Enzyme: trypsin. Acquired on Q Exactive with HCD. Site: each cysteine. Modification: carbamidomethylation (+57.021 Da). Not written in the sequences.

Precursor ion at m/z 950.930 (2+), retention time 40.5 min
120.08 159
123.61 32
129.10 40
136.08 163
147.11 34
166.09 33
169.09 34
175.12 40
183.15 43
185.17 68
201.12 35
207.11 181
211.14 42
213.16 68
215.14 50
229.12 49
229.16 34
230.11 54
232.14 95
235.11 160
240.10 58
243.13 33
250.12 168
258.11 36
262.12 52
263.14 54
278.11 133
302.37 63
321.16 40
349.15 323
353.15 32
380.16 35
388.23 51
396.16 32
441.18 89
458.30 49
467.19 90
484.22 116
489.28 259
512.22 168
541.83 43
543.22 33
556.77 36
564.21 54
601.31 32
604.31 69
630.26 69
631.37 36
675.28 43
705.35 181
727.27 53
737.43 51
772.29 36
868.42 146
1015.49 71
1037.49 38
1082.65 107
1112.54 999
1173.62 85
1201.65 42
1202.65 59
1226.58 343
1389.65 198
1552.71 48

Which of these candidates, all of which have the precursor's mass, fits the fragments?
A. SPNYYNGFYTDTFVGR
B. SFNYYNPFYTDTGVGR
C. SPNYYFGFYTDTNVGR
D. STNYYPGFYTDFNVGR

Option B, SFNYYNPFYTDTGVGR.

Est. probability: 0.99
Annotated peaks: 120.08 = imm. F | 136.08 = imm. Y | 175.12 = y1 | 207.11 = a2 | 232.14 = y2 | 235.11 = b2 | 250.12 = internal NY-CO | 262.12 = internal FN | 278.11 = internal NY | 321.16 = a3 | 349.15 = b3 | 388.23 = y4 | 441.18 = internal NYY | 484.22 = a4 | 489.28 = y5 | 512.22 = b4 | 556.77 = y10++ | 604.31 = y6 | 675.28 = b5 | 705.35 = y7 | 772.29 = b6-NH3 | 868.42 = y8 | 1015.49 = y9 | 1112.54 = y10 | 1226.58 = y11 | 1389.65 = y12 | 1552.71 = y13